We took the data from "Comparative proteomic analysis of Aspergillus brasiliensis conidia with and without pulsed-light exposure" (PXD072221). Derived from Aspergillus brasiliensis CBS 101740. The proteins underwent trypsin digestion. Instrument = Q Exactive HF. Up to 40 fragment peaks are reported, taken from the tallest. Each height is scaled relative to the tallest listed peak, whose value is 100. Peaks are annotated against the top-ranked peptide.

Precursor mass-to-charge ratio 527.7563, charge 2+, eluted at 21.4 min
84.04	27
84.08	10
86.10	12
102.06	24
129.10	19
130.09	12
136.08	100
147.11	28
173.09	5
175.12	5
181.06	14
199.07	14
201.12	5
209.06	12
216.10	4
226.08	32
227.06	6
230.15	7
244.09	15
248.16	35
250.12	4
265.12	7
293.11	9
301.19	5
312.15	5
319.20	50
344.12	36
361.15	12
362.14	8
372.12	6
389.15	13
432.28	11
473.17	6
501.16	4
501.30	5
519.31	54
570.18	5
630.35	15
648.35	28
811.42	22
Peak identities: 84.04: immonium E-H2O, 84.08: immonium K-NH3, 86.10: immonium L/I, 102.06: a1, 129.10: y1-H2O, 130.09: y1-NH3, 136.08: immonium Y, 147.11: y1, 173.09: AT internal, 201.12: SI internal, 216.10: a2, 226.08: b2-H2O, 227.06: b2-NH3, 230.15: y2-H2O, 244.09: b2, 248.16: y2, 265.12: YE-CO internal, 293.11: YE internal, 301.19: y3-H2O, 319.20: y3, 389.15: b3-H2O, 432.28: y4, 501.30: y5-H2O, 519.31: y5, 630.35: y6-H2O, 648.35: y6, 811.42: y7
Peptide matches:
1. ENYESIATK, probability 99%
Modified residues: none
Formula: C45H71N11O18
Calculated mass: 1053.4979 Da
Bond coverage: 7 of 8
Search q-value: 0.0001
Protein match: Stress response protein ish1 (ASPBRDRAFT_125142, A0A1L9UJN0)
Organism: Aspergillus brasiliensis